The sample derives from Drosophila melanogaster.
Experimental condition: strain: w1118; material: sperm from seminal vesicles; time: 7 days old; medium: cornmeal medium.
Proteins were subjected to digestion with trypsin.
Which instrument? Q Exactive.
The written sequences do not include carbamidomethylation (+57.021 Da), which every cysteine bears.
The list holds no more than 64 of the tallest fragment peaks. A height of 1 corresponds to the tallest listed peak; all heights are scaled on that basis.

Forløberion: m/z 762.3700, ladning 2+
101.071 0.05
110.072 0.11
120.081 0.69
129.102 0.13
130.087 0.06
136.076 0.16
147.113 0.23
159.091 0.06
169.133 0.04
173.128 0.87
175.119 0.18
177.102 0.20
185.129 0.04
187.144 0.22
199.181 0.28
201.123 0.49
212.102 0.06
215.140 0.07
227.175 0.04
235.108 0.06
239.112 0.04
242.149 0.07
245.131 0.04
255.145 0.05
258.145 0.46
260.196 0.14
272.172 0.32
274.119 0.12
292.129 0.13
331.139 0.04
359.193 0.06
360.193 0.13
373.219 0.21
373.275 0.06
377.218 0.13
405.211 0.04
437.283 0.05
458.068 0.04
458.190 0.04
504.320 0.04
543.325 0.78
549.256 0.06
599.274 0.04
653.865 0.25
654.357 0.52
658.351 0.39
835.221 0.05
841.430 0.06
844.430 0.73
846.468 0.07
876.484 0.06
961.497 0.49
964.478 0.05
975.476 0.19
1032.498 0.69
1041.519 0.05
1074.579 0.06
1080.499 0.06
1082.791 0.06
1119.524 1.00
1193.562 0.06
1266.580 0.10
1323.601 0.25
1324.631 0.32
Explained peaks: y1 +R (175.119), y2 +P (272.172), y3 +T (373.219), y5 +GL (543.325), y6 +N[Deamidated] (658.351), y7 +W (844.430), y8 +M (975.476), y9 +G (1032.498), y10 +S (1119.524), y11 +F (1266.580), y12 +G (1323.601), b2 +SL (201.123), b3 +G (258.145), b4 +F (405.211), y2-NH3 (255.145), a2 (173.128), a4 (377.218), int. LT-CO (187.144), int. LT (215.140), int. FS (235.108), int. GFS-H2O (274.119), int. GFS (292.129), immonium F (120.081), immonium W (159.091)
Assignment: SLGFSGMWN[Deamidated]GLTPR - 99%
PTMs: deamidation on N9
Precursor error: +1.0 ppm
Taxon: Drosophila melanogaster